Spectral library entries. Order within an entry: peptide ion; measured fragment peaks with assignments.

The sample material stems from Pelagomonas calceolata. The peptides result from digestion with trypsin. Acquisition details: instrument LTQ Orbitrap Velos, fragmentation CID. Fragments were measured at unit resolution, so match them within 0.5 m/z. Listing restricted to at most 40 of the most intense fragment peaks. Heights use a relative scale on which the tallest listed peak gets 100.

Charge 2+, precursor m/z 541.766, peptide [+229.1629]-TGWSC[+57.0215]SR
925.47, 100
926.49, 97
230.13, 75
661.40, 66 [b4]
927.42, 56
496.24, 53
752.30, 52 [y6]
924.42, 50
574.29, 43 [b3]
908.43, 40 [b6]
821.37, 39 [b5]
331.29, 39 [b1]
928.43, 38
853.31, 35
509.30, 34 [y4]
246.10, 29 [y4-H2O 2+]
854.38, 27
388.22, 26 [b2]
741.43, 26
734.28, 24 [y6-H2O]
909.45, 24 [b6 M+1]
511.21, 23
753.36, 20 [y6 M+1]
662.78, 19
643.29, 19 [b4-H2O]
514.31, 19
696.48, 18
890.37, 18 [b6-H2O]
546.31, 18 [a3]
487.25, 18
837.49, 18
929.43, 18
303.16, 18 [a1]
245.15, 18 [y2-NH3]
175.21, 17 [y1]
463.48, 17
457.21, 17
405.18, 15 [y3-NH3]
708.45, 15
497.05, 14
Estimated probability: 99%

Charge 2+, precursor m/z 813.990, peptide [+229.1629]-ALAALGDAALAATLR
786.58, 100 [y8]
556.41, 83 [b4]
958.64, 75 [y10]
485.37, 64 [b3]
841.59, 64 [b7]
414.34, 51 [b2]
1142.78, 48 [y12]
787.64, 44 [y8 M+1]
669.55, 42 [b5]
1071.71, 38 [y11]
1213.82, 38 [y13]
301.21, 37 [b1]
457.05, 33
959.66, 30 [y10 M+1]
842.54, 27 [b7 M+1]
993.00, 26
1469.93, 26
1471.01, 25
1072.72, 23 [y11 M+1]
1326.90, 23 [y14]
1214.79, 23 [y13 M+1]
557.41, 22 [b4 M+1]
912.68, 22 [b8]
1143.78, 22 [y12 M+1]
770.00, 21
983.70, 21 [b9]
1327.88, 16 [y14 M+1]
486.39, 16 [b3 M+1]
492.29, 15
670.51, 15 [b5 M+1]
712.49, 14
1096.78, 13 [b10]
1468.91, 12
726.57, 12 [b6]
1472.00, 12
386.33, 12 [a2]
984.67, 12 [b9 M+1]
901.62, 12 [y9]
1473.00, 11
940.61, 10 [y10-H2O]
Estimated probability: 99%

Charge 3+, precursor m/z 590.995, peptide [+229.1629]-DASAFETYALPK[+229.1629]
473.35, 100 [y2]
649.99, 99 [b10 2+]
548.93, 53 [b8-H2O 2+]
593.45, 48 [b9 2+]
557.92, 17 [b8 2+]
474.32, 15 [y2 M+1]
467.28, 12 [b7-H2O 2+]
657.48, 9 [y4]
933.49, 8 [b7-H2O]
376.27, 7 [y1]
476.27, 6 [b7 2+]
472.32, 5
951.48, 4 [b7]
1185.62, 3 [b9]
850.57, 3 [b6]
650.98, 3
548.21, 3
934.46, 3 [b7-H2O M+1]
534.68, 2
556.26, 2 [b4-H2O]
721.57, 2 [b5]
658.51, 2 [y4 M+1]
237.18, 2 [y2 2+]
640.88, 2 [b10-H2O 2+]
541.74, 2
467.93, 2
1186.81, 2 [b9 M+1]
543.88, 2
952.51, 1 [b7 M+1]
513.49, 1
490.73, 1
525.36, 1
377.27, 1 [y1 M+1]
425.79, 1
535.64, 1
691.21, 1
476.92, 1
547.59, 1
293.57, 1
475.38, 1
Estimated probability: 99%

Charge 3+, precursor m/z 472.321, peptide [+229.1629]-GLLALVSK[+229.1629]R
629.38, 100
630.88, 39
630.14, 31
584.41, 24 [b4]
621.05, 18 [b8 2+]
697.49, 14 [b5]
230.24, 13
593.72, 12
602.42, 11 [y3-NH3]
620.34, 10
621.92, 9
585.36, 7 [b4 M+1]
631.75, 7
513.32, 7 [b3]
607.25, 6
612.10, 6
559.34, 6
698.41, 6 [b5 M+1]
376.25, 5
175.15, 5 [y1]
445.29, 5
701.43, 4
400.25, 4 [b2]
613.12, 3
359.53, 3
603.32, 3 [y3-NH3 M+1]
658.49, 3
427.26, 3
565.01, 3 [y8 2+]
287.25, 3 [b1]
560.49, 3
434.95, 3
622.61, 3
659.34, 3
444.33, 2
514.35, 2
515.36, 2
399.08, 2
372.07, 2
508.49, 2 [y7 2+]
Estimated probability: 99%

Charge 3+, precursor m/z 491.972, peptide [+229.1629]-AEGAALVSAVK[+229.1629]
455.82, 100 [b8-H2O 2+]
549.96, 72 [b10 2+]
421.38, 68 [b7 2+]
376.25, 66 [y1]
371.74, 44 [b6 2+]
742.42, 42 [b6]
629.35, 25 [b5]
456.51, 25
464.77, 21 [b8 2+]
633.44, 20 [y4]
500.40, 18 [b9 2+]
546.35, 16 [y3]
743.39, 14 [b6 M+1]
377.21, 13 [y1 M+1]
230.14, 9
630.38, 7 [b5 M+1]
282.15, 6
372.52, 5
317.21, 5 [y4 2+]
634.39, 5 [y4 M+1]
841.60, 5 [b7]
315.27, 3 [b5 2+]
318.16, 3
375.24, 3
910.52, 3 [b8-H2O]
615.43, 3 [y4-H2O]
547.37, 3 [y3 M+1]
366.81, 3 [y5 2+]
558.26, 3 [b4]
455.09, 3
465.41, 3
549.21, 3
447.04, 3
464.08, 2
169.06, 2
823.53, 2 [b7-H2O]
741.41, 2
370.98, 2
420.25, 2
457.42, 2
Estimated probability: 99%